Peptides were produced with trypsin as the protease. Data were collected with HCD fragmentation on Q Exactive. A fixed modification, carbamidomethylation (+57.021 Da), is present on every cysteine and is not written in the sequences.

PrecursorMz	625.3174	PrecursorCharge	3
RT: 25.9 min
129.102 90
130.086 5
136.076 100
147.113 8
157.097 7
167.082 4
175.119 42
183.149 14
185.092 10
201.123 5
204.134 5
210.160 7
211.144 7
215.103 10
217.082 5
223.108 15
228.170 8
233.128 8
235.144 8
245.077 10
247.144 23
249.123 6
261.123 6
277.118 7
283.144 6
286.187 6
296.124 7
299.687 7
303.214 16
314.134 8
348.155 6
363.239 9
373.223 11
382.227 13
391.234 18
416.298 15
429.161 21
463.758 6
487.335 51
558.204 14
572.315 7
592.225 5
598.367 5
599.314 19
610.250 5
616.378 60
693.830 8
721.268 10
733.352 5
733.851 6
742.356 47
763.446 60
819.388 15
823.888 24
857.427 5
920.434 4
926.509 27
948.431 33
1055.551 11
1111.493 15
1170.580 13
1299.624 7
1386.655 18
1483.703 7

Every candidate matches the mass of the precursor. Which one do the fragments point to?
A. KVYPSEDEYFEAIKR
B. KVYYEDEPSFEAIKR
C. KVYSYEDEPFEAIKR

A (KVYPSEDEYFEAIKR). A count of matched b and y ions gives 22 for A, 13 for B and 13 for C.

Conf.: 0.99
Annotated peaks: 136.076 (imm(Y)) | 157.097 (PS-CO internal) | 167.082 (PS-H2O internal) | 175.119 (y_1+) | 185.092 (PS internal) | 210.160 (b_2-H2O+) | 211.144 (b_2-NH3+) | 217.082 (SE internal) | 228.170 (b_2+) | 233.128 (YP-CO internal) | 245.077 (ED internal) | 249.123 (FE-CO internal) | 261.123 (YP internal) | 277.118 (FE internal) | 286.187 (y_2-NH3+) | 296.124 (PSE-H2O internal) | 299.687 (y_5-H2O++) | 303.214 (y_2+) | 314.134 (PSE internal) | 348.155 (YPS internal) | 363.239 (a_3+) | 373.223 (b_3-H2O+) | 382.227 (y_6++) | 391.234 (b_3+) | 416.298 (y_3+) | 429.161 (PSED internal) | 463.758 (y_7++) | 487.335 (y_4+) | 558.204 (PSEDE internal) | 598.367 (y_5-H2O+) | 616.378 (y_5+) | 693.830 (y_11++) | 721.268 (PSEDEY internal) | 733.352 (y_12-H2O++) | 733.851 (y_12-H2O++ isotope) | 742.356 (y_12++) | 763.446 (y_6+) | 819.388 (b_7+) | 823.888 (y_13++) | 920.434 (a_8+) | 926.509 (y_7+) | 948.431 (b_8+) | 1055.551 (y_8+) | 1111.493 (b_9+) | 1170.580 (y_9+) | 1299.624 (y_10+) | 1386.655 (y_11+) | 1483.703 (y_12+)